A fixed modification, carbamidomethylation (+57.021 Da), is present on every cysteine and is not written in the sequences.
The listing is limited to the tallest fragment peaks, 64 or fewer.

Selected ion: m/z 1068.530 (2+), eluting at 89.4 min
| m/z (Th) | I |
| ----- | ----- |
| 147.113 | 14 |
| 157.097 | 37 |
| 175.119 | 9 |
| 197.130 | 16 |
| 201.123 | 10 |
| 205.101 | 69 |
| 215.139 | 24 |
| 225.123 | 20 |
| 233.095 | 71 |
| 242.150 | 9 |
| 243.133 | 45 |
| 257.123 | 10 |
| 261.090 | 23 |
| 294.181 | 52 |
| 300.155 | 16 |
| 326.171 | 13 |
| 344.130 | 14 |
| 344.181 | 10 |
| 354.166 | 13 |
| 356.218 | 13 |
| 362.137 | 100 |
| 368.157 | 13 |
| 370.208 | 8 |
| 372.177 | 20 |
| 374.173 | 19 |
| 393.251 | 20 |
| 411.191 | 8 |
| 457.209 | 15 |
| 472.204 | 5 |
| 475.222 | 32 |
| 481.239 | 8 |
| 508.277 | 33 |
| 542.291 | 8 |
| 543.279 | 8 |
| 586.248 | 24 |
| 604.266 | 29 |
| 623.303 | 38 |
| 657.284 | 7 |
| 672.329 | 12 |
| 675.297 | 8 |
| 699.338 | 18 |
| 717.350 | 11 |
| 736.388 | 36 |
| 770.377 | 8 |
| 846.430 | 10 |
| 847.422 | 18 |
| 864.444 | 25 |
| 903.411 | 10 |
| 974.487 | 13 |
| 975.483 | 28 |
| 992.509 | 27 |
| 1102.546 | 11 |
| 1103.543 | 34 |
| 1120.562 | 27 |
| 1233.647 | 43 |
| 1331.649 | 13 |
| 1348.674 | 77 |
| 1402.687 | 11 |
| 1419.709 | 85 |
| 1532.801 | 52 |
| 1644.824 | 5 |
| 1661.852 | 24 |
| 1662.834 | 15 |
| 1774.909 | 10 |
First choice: TMELELADLQQQLDDVFK - 99%
Mods: none
Molecular formula: C93H150N22O33S
Matched intensity: 88%
Bond coverage: 16 of 17
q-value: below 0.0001
Source protein: Myosin motor domain-containing protein (DPMN_000729, A0A9D4MHX9)
Species: Dreissena polymorpha
Fragment annotation: 147.113: y1; 294.181: y2; 393.251: y3; 508.277: y4; 623.303: y5; 736.388: y6; 864.444: y7; 992.509: y8; 1120.562: y9; 1233.647: y10; 1348.674: y11; 1419.709: y12; 1532.801: y13; 1661.852: y14; 1774.909: y15; 233.095: b2; 362.137: b3; 475.222: b4; 604.266: b5; 717.350: b6; 903.411: b8; 846.430: y7-H2O; 847.422: y7-NH3; 974.487: y8-H2O; 975.483: y8-NH3; 1102.546: y9-H2O; 1103.543: y9-NH3; 1331.649: y11-NH3; 1402.687: y12-NH3; 1644.824: y14-NH3; 344.130: b3-H2O; 457.209: b4-H2O; 586.248: b5-H2O; 699.338: b6-H2O; 770.377: b7-H2O; 205.101: a2; 215.139: int(EL-CO); 225.123: int(EL-H2O); 242.150: int(LQ); 243.133: int(EL); 257.123: int(QQ); 261.090: int(ME); 300.155: int(LAD); 354.166: int(ELE-H2O); 356.218: int(LEL); 370.208: int(LQQ); 372.177: int(ELE); 374.173: int(MEL); 472.204: int(QLDD)

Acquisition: Source organism: Dreissena polymorpha. Enzyme used for proteolysis: trypsin. Instrument | Q Exactive.